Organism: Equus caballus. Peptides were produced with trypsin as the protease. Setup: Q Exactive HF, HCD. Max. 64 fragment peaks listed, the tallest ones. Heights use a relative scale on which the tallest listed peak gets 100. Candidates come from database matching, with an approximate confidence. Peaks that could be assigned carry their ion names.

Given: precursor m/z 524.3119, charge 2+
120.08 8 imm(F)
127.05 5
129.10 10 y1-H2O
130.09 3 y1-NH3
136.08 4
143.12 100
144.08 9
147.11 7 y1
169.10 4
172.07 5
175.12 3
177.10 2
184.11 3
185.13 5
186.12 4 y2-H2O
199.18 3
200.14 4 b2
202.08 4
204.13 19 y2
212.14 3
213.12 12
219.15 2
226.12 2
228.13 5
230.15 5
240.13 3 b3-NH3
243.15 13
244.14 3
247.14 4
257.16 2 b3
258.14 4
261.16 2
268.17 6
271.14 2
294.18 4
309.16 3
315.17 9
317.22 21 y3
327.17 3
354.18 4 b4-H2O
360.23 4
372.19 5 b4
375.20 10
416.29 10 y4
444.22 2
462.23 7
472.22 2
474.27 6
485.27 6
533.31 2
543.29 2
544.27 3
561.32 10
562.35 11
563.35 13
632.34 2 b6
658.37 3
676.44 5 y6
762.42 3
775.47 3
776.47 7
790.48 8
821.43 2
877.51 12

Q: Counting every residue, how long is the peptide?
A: Residues: 10.

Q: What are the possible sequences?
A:
1. AKGDFIVLGK, probability 0.90
2. AKGDIFVLGK, probability 0.10
These differ by one swap of neighbours.